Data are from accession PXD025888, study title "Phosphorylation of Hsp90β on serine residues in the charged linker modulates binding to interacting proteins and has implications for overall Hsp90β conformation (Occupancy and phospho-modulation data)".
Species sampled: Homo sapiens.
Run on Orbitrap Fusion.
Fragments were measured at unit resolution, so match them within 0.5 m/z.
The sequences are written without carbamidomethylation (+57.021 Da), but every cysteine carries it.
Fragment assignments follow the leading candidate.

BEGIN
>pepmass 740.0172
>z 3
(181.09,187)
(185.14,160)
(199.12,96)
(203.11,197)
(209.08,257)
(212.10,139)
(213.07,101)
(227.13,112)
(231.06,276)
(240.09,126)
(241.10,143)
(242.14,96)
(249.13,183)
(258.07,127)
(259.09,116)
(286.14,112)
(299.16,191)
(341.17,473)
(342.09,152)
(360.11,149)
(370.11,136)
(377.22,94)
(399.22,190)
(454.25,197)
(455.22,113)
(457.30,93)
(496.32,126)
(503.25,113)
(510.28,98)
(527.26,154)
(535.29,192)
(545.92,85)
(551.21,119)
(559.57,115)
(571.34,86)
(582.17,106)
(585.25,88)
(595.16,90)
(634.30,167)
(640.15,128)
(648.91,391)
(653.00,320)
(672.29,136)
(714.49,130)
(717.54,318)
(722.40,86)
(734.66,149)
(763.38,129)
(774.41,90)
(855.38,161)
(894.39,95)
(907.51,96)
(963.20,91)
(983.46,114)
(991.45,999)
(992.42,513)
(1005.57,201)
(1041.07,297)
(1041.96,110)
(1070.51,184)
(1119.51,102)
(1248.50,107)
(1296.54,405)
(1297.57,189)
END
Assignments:
181.09 → a2+
209.08 → b2+
212.10 → y2+
286.14 → y6++
299.16 → y3+
370.11 → y4+
457.30 → y5+
503.25 → b8++
571.34 → y6+
585.25 → y16+++
595.16 → b5+
653.00 → b11++
672.29 → y7+
717.54 → b12++
1005.57 → y18++ or b8+
1041.07 → y19++
What it could be:
* HAEQER(+10)DELADEITNSASGK(+8) | 99%
Modified residues: a heavy SILAC label on R6 and a heavy SILAC label on K20
Theoretical neutral mass: 2217.0265 Da
Matched intensity: 24%
From protein: Myosin-10 (MYH10, P35580)
Residues: 1705-1724
Protein's organism: Homo sapiens
Measured neutral mass: 2217.030 Da
Order not fixed by the main ion series: E3-Q4, R6-E8, L9-D11, G19-K20